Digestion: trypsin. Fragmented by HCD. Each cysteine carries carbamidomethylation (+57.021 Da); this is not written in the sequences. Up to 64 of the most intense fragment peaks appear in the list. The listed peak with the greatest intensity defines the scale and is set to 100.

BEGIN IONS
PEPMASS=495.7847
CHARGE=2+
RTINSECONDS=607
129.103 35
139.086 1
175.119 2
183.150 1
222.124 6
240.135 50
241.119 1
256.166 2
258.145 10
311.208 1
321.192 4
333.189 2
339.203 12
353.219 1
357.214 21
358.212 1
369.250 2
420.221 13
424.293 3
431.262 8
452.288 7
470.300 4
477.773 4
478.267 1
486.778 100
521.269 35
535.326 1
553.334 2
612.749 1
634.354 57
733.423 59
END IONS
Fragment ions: 175.119 [y1]; 240.135 [b2-H2O]; 241.119 [b2-NH3]; 258.145 [b2]; 333.189 [y3]; 339.203 [b3-H2O]; 357.214 [b3]; 358.212 [y7-H2O++]; 420.221 [y4]; 431.262 [y8++]; 452.288 [b4-H2O]; 470.300 [b4]; 486.778 [parent-H2O++]; 521.269 [y5]; 553.334 [b5-H2O]; 634.354 [y6]; 733.423 [y7]
Match: EKVLTSSAR (very strong, 99%)
Elemental formula: C41H75N13O15 | Calculated mass: 989.5506 Da | Share of listed intensity explained: 86% | Bond coverage: 7 of 8 | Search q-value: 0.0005